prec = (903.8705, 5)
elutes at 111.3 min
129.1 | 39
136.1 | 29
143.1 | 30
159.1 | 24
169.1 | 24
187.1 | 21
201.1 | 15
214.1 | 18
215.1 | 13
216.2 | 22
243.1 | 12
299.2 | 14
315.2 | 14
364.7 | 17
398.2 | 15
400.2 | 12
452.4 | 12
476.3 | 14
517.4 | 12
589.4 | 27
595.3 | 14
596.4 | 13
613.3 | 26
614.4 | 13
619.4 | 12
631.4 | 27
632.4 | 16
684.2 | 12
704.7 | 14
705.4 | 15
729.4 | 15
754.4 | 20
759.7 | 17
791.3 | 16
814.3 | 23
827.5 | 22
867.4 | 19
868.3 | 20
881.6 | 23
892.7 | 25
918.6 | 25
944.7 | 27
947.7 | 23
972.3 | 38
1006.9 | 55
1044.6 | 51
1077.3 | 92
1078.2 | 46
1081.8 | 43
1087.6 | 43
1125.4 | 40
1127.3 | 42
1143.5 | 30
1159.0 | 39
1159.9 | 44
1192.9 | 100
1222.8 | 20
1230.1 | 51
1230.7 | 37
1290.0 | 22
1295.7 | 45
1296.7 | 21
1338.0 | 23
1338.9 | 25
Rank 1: AAATTSQPVLTSQQ[Deamidated]IETIFFKVPELYEIHKEFYDGLFPR
Assignment confidence: speculative, 15%
Runners-up: AAATTSQPVLTSQ[Deamidated]QIETIFFKVPELYEIHKEFYDGLFPR (speculative, 15%); AAATTSQPVLTSQQIETIFFKVPELYEIHKEFYDGLFPR at M+1 (speculative, 5%)
Observed mass: 4514.316 Da
Fragment annotation for the first candidate:
* 136.1 = Y immonium
* 143.1 = b2
* 214.1 = b3
* 315.2 = b4
* 398.2 = b5-18
* 589.4 = y5
* 613.3 = b7-18
* 614.4 = b7-18 13C
* 631.4 = b7
* 827.5 = b9
* 867.4 = y7
* 1006.9 = y24^3
* 1044.6 = y25^3
* 1077.3 = y17^2
* 1087.6 = y26^3
* 1143.5 = y9
* 1159.0 = y28^3
* 1192.9 = y29^3
* 1230.7 = b23^2
* 1338.0 = y21^2

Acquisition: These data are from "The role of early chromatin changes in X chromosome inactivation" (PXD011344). The sample originates from Mus musculus. Experimental condition: strain: TX1072 female embryonic stem cell line or derived clone; material: embryonic stem cell nuclear extract; extract: anti-FLAG immunoprecipitation, on-bead digest. Proteins were subjected to digestion with trypsin. Fragment spectra were generated by HCD and measured on Orbitrap Fusion. The fragment scans are low resolution (about ±0.5 m/z).